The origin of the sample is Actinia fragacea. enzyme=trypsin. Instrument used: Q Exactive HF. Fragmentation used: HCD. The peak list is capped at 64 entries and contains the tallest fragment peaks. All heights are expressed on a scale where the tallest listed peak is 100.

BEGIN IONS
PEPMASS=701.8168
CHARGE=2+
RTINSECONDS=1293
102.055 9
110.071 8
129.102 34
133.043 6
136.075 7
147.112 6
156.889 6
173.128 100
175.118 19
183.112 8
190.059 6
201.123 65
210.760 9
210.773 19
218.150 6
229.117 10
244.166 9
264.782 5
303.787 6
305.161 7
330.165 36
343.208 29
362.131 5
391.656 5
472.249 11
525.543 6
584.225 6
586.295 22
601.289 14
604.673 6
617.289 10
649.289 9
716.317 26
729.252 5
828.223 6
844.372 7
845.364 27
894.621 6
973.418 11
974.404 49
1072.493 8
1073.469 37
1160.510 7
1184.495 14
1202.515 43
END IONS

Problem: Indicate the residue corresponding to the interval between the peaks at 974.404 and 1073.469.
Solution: The distance between the peaks is 99.065, which fits the residue mass of valine (V), 99.068.

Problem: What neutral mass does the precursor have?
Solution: 1401.619 Da, found by subtracting 1.00728 from the m/z and multiplying the difference by 2.

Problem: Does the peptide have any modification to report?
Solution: Yes. Mods: deamidation on Q6.

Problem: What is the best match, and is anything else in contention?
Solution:
- TVEVEQ[Deamidated]DEEPAR 0.99

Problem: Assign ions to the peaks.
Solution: a2 173.128, b2 201.123, y8 974.404, y10 1202.515, y9 1073.469, b3 330.165, y3 343.208, y7 845.364, y6 716.317, y1 175.118, y10-H2O 1184.495, y5 601.289, y4 472.249, int VE 229.117, imm(E) 102.055, b2-H2O 183.112

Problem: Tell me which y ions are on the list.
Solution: y1, y3, y4, y5, y6, y7, y8, y9 and y10.